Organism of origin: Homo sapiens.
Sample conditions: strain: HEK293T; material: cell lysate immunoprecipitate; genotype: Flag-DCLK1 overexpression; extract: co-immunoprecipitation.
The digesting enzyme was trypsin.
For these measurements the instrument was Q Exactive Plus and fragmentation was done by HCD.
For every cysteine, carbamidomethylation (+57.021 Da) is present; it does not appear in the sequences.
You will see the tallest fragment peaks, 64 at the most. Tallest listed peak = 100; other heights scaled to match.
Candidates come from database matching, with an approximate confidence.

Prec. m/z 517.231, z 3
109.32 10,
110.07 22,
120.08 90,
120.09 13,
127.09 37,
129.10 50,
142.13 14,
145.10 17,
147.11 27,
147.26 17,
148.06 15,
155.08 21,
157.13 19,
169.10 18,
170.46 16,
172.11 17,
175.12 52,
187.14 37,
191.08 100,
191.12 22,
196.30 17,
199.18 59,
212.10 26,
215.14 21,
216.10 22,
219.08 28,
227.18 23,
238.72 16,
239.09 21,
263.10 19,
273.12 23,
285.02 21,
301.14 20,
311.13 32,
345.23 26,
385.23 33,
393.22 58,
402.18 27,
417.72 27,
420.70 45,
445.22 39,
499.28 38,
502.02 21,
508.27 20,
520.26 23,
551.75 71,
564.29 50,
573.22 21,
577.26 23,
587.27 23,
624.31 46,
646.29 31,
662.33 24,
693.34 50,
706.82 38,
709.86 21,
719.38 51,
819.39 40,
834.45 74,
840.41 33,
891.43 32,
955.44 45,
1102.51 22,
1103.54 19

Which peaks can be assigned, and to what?
imm. F (120.08) | b2-CH4SO+ (155.08) | y1+ (175.12) | a2+ (191.08) | b3-CH4SO+ (212.10) | b2+ (219.08) | y6++ (420.70) | y8++ (551.75) | y4+ (564.29) | y9++ (587.27) | b7-CH4SO+ (646.29) | y5+ (693.34) | y6+ (840.41) | y7-CH4SO+ (891.43) | y7+ (955.44) | y8+ (1102.51)

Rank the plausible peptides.
M[+15.9949]AGTAFDFENM[+15.9949]KR 99%

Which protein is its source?
Rab GDP dissociation inhibitor alpha (GDI1, P31150), residues 424 to 436.

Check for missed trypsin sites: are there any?
1, namely after K12.

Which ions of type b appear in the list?
b2.